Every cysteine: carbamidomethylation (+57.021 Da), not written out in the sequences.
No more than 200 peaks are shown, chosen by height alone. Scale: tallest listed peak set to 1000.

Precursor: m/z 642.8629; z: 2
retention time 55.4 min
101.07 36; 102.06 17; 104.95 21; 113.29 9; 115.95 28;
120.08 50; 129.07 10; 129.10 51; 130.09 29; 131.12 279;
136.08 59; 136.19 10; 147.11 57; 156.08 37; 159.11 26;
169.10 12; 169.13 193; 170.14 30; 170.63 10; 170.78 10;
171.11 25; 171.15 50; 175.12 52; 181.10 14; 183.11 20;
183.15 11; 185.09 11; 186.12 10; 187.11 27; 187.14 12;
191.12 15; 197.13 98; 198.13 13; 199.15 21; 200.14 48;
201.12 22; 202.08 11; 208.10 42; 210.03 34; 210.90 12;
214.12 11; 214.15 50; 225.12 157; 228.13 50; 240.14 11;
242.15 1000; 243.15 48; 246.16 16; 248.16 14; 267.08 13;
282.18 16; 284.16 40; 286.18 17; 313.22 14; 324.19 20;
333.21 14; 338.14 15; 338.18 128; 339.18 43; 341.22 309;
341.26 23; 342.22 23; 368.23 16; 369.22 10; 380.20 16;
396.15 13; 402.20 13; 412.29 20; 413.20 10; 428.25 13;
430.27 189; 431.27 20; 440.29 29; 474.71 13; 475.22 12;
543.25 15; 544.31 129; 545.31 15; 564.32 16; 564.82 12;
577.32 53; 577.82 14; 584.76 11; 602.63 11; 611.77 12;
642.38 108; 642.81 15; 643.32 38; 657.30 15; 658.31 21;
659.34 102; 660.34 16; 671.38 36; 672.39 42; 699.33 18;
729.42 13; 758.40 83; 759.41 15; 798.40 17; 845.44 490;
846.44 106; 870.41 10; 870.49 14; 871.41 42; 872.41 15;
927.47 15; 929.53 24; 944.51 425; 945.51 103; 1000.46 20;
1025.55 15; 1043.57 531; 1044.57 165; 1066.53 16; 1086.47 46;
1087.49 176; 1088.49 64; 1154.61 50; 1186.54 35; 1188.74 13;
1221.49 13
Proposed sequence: LQVVSVDNPSVK
Confidence: 0.99
PTMs: none | Calculated mass: 1283.7085 Da | Precursor error: +2.1 ppm | Intensity explained: 65% | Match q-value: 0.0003 | Protein match: Cysteine proteinase inhibitor (AXG93_3292s1030, A0A176VSA1) | Protein positions: 108-119 | Measured neutral mass: 1283.711 Da
Assigned peaks: 101.07 imm. Q, 129.10 y1-H2O, 130.09 y1-NH3, 147.11 y1, 159.11 internal VS-CO, 169.10 internal VS-H2O, 171.15 internal VV-CO, 185.09 internal PS, 187.11 internal VS, 199.15 internal VV, 200.14 internal QV-CO, 214.15 a2, 225.12 b2-NH3, 228.13 internal QV, 242.15 b2, 243.15 b2+i, 284.16 internal PSV, 286.18 internal VVS, 313.22 a3, 324.19 b3-NH3, 333.21 y3, 341.22 b3, 342.22 b3+i, 412.29 a4, 430.27 y4, 431.27 y4+i, 440.29 b4, 544.31 y5, 545.31 y5+i, 577.32 y11-H2O²⁺, 577.82 y11-H2O²⁺+i, 659.34 y6, 660.34 y6+i, 758.40 y7, 759.41 y7+i, 845.44 y8, 846.44 y8+i, 944.51 y9, 945.51 y9+i, 1043.57 y10, 1044.57 y10+i, 1154.61 y11-NH3

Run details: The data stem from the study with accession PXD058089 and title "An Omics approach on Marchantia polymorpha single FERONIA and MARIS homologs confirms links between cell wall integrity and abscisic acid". Taxon: Marchantia polymorpha. The peptides result from digestion with trypsin. How were the spectra acquired? On Q Exactive Plus, using HCD.